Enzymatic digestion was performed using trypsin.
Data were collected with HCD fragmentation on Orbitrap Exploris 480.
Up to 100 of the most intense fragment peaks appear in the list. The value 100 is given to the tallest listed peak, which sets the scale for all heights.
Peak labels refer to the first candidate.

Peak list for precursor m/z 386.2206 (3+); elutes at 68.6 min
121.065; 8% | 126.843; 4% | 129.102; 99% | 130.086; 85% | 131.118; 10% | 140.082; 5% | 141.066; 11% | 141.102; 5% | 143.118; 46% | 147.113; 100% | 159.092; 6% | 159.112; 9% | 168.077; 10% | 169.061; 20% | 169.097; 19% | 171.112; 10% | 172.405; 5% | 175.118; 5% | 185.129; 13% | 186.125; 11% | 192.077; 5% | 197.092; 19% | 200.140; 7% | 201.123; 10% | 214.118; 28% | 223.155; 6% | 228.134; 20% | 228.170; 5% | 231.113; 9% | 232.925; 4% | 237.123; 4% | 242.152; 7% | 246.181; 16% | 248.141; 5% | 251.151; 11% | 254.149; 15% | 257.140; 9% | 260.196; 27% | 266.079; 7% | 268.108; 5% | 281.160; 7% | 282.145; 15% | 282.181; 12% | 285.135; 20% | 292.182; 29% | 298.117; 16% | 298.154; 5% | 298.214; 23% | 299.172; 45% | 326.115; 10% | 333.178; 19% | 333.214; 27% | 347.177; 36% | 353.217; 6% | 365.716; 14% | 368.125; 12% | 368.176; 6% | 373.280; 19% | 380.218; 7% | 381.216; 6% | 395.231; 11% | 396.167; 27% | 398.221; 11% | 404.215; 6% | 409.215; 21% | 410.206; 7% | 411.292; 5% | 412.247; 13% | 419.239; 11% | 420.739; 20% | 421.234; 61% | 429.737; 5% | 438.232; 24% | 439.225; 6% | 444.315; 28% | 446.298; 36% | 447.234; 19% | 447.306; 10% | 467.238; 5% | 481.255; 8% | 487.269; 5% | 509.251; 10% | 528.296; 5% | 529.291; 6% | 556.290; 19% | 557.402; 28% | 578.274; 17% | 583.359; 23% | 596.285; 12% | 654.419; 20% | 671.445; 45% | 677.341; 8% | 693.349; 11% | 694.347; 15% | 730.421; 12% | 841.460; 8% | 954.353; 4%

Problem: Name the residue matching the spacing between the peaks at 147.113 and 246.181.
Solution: The gap amounts to 99.068; the matching residue is valine (V) at residue mass 99.068.

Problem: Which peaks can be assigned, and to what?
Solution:
147.113: y1 +K
246.181: y2 +V
333.214: y3 +S
446.298: y4 +L
583.359: y5 +H
292.182: y5(2+)
730.421: y6 +F
365.716: y6(2+)
299.172: b3 +QGL
129.102: y1-H2O
130.086: y1-NH3
228.170: y2-H2O
841.460: y7-NH3
420.739: y7-H2O(2+)
421.234: y7-NH3(2+)
168.077: b2-H2O
169.061: b2-NH3
281.160: b3-H2O
282.145: b3-NH3
409.215: b4-H2O
410.206: b4-NH3
556.290: b5-H2O
693.349: b6-H2O
347.177: b6-H2O(2+)
404.215: b7-NH3(2+)
447.234: b8-H2O(2+)
380.218: prec-H2O(3+)
143.118: int. GL-CO
171.112: int. GL
201.123: int. LS
223.155: int. HL-CO
242.152: int. LQ
251.151: int. HL
257.140: int. FH-CO
285.135: int. FH
398.221: int. FHL

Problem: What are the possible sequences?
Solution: QGLQFHLSVK
Estimated confidence: 0.99

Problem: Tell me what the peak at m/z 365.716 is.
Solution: mz=365.716; ion=y6(2+); description=the last 6 residues (FHLSVK), charge 2+

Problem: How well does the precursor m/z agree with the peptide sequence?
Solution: Calculated m/z 386.2206 implies an error of -0.1 ppm.

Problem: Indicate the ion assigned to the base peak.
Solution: For m/z 147.113, the assignment is y1: the last residue (K), charge 1+.